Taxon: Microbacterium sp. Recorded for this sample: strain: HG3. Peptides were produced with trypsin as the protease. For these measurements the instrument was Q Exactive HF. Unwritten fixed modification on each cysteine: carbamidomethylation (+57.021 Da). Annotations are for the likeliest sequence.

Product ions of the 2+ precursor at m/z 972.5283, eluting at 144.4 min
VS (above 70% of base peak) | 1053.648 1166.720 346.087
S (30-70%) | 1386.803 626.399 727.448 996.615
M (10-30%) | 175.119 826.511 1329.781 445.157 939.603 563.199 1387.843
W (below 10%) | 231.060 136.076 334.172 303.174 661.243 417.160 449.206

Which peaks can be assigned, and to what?
136.08 imm(Y), 175.12 y1, 231.06 b2, 303.17 y2, 346.09 b3, 417.16 a4, 445.16 b4, 626.40 y5, 727.45 y6, 826.51 y7, 939.60 y8, 996.62 y9, 1053.65 y10, 1166.72 y11, 1329.78 y12, 1386.80 y13

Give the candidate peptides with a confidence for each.
DDDVLGYLGGLVTPLLQR
Conf.: near certain, 99%
Alternatives: none in contention

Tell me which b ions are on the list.
b2, b3 and b4.